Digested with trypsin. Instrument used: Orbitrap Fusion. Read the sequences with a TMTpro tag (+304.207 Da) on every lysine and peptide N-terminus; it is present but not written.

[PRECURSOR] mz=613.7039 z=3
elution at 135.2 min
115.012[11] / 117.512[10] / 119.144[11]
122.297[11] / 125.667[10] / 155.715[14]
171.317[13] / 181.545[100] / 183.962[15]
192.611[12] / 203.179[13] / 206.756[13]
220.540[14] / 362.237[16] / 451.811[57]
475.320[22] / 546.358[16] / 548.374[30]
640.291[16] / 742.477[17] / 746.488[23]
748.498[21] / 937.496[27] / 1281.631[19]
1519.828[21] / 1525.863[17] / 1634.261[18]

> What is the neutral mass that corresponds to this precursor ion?
Applying (m/z − 1.00728) × 3 yields 1838.090 Da.

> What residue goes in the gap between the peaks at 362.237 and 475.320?
Here the gap is 113.083, a match for leucine or isoleucine (L/I) with its residue mass of 113.084.

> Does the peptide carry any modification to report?
The answer is no.

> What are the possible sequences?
{"GIAFEDVRVPK": "99%"}

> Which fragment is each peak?
b1 362.237
y5 2+ 451.811
b2 475.320
b3 546.358
y2 548.374
b6 937.496

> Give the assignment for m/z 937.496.
m/z 937.496 is labelled b6, which refers to the first 6 residues (GIAFED), charge 1+.

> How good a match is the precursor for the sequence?
Taking 613.7043 as the calculated m/z, the error equals -0.7 ppm.